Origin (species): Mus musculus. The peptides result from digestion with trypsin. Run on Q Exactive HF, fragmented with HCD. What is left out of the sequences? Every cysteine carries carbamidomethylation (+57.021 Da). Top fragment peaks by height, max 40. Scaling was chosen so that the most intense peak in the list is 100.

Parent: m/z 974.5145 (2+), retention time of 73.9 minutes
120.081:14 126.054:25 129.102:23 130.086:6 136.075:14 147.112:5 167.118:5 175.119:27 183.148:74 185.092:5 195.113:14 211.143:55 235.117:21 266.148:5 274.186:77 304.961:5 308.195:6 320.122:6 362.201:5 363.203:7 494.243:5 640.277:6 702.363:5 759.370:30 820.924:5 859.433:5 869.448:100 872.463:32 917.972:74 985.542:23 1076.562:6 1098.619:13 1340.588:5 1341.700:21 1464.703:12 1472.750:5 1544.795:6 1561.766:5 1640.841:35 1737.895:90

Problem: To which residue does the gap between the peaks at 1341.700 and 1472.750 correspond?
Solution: The step is 131.050; methionine (M) has residue mass 131.040 and matches it.

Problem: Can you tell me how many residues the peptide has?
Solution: Peptide length = 18 residues.

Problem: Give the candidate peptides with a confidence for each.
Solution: IPPPAMNEIILGANQDVR
P(correct): 99%

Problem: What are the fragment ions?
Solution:
  167.12 internal-PP-CO
  175.12 y1
  183.15 a2
  195.11 internal-PP
  211.14 b2
  266.15 internal-PPA
  274.19 y2
  308.20 b3
  363.20 internal-PPPA
  494.24 internal-PPPAM
  640.28 internal-PPAMNE
  702.36 y6
  759.37 y7
  820.92 y15^2+
  869.45 y16^2+
  872.46 y8
  917.97 y17^2+
  985.54 y9
  1076.56 b10
  1098.62 y10
  1341.70 y12
  1472.75 y13
  1640.84 y15
  1737.90 y16